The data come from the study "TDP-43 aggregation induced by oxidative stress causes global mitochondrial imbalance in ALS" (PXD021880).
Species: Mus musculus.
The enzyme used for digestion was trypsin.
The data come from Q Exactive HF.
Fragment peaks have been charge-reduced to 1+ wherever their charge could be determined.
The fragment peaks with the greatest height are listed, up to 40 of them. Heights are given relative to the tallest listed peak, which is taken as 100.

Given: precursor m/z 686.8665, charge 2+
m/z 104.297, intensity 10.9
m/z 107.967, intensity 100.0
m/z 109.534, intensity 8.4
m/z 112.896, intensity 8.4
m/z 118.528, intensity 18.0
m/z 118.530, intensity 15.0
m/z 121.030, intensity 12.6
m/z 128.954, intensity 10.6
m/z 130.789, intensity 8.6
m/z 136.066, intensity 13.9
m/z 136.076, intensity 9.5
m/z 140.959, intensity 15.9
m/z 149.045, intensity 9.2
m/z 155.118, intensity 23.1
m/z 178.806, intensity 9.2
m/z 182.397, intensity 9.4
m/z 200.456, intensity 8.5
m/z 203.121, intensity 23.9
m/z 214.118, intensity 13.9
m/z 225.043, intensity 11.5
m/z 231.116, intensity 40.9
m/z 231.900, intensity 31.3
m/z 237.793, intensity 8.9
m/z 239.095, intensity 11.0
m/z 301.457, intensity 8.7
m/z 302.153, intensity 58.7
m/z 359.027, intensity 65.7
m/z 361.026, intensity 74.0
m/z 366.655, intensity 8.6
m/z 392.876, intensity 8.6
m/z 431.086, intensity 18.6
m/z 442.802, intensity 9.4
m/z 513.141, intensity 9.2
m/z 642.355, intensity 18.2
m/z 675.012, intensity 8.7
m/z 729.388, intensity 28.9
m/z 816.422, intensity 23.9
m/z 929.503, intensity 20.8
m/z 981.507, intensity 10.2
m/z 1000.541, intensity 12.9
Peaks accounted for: {"642.36": "y6", "729.39": "y7 +S", "816.42": "y8 +S", "929.50": "y9 +L", "1000.54": "y10 +A", "231.12": "b2 +VM", "302.15": "b3 +A", "203.12": "a2", "214.12": "internal AAA"}
Rank 1: VMAAALSSPVEAAR (0.99)
Formula: C58H101N17O19S | Backbone bonds with an ion: 7 of 13 | Protein match: RNA-directed DNA polymerase (Q61709) | Protein's organism: Mus musculus | Measured neutral mass: 1371.718 Da | Order not fixed by the main ion series: V1-M2, P9-R14